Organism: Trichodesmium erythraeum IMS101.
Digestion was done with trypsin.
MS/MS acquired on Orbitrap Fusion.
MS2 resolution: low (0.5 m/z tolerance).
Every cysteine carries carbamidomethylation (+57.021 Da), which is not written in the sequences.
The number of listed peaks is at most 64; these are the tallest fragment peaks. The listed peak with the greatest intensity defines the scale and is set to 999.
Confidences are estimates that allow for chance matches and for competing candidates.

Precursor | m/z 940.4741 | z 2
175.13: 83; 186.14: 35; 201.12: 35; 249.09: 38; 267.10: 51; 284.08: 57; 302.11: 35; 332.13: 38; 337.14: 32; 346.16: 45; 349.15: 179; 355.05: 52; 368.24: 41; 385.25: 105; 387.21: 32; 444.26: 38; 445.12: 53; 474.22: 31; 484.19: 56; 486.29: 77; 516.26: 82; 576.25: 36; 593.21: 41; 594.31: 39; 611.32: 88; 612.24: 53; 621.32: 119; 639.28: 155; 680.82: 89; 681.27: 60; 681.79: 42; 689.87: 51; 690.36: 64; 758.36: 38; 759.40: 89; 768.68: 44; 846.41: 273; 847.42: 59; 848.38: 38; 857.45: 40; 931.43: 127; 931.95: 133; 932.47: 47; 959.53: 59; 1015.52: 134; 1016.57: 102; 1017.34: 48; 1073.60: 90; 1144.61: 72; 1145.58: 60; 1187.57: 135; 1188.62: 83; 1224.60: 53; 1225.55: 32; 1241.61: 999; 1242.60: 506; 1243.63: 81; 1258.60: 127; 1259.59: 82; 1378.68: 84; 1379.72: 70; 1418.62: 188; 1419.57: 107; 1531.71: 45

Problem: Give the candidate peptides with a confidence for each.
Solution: EATAEHPEGTVIEELVR (confidence 99%)

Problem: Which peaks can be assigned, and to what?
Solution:
* 1241.61 = y11
* 1242.60 = y11 isotope
* 639.28 = b6
* 1015.52 = y9
* 931.43 = prec-H2O++
* 621.32 = b6-H2O or y11++
* 1016.57 = y9 isotope
* 680.82 = y12-H2O++
* 611.32 = a6
* 1378.68 = y12
* 175.13 = y1
* 516.26 = y4
* 1144.61 = y10
* 1379.72 = y12 isotope
* 1145.58 = y10 isotope
* 284.08 = b3-H2O
* 484.19 = b5-H2O
* 1224.60 = y11-NH3
* 355.05 = b4-H2O
* 689.87 = y12++
* 857.45 = y7
* 758.36 = y6
* 201.12 = b2
* 302.11 = b3
* 387.21 = y3
* 1225.55 = y11-NH3 isotope
* 474.22 = a5

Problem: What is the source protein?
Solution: Protein GrpE (grpE, Q114R5), residues 192 to 208.

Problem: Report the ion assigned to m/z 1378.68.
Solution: That peak, m/z 1378.68, is y12: the last 12 residues (HPEGTVIEELVR), charge 1+.

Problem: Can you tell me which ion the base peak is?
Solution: The signal at m/z 1241.61 corresponds to y11, namely the last 11 residues (PEGTVIEELVR), charge 1+.

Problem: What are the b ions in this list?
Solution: b2, b3 and b6.